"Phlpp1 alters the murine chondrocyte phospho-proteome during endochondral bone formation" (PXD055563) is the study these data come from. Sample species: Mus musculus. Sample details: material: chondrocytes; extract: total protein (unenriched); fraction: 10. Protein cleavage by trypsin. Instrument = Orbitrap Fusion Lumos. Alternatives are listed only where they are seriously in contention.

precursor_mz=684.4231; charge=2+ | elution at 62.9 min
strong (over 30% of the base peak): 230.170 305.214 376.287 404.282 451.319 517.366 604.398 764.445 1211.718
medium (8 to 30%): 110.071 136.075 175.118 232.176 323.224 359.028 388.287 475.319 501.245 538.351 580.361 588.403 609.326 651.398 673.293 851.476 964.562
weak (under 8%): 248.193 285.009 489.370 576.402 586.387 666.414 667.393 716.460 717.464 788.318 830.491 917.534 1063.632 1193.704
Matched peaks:
m/z 451.319: y_1 +K(tmtpro)
m/z 538.351: y_2 +S
m/z 667.393: y_3 +E
m/z 764.445: y_4 +P
m/z 851.476: y_5 +S
m/z 964.562: y_6 +L
m/z 404.282: b_1 +(tmtpro)-V
m/z 517.366: b_2 +L
m/z 604.398: b_3 +S
m/z 830.491: b_5 +PE
m/z 586.387: b_3-H2O
m/z 376.287: a_1
m/z 489.370: a_2
m/z 576.402: a_3
m/z 305.214: tag ion
Hits: {"(tmtpro)-VLSPESK(tmtpro)": "99%"}
Modified residues: a TMTpro tag on the N-terminus and a TMTpro tag on K7 | Mass error: -0.0 ppm | Share of listed intensity explained: 57% | Backbone bonds with an ion: 6 of 6 | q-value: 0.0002 | Measured neutral mass: 1366.832 Da | Order taken from the database: none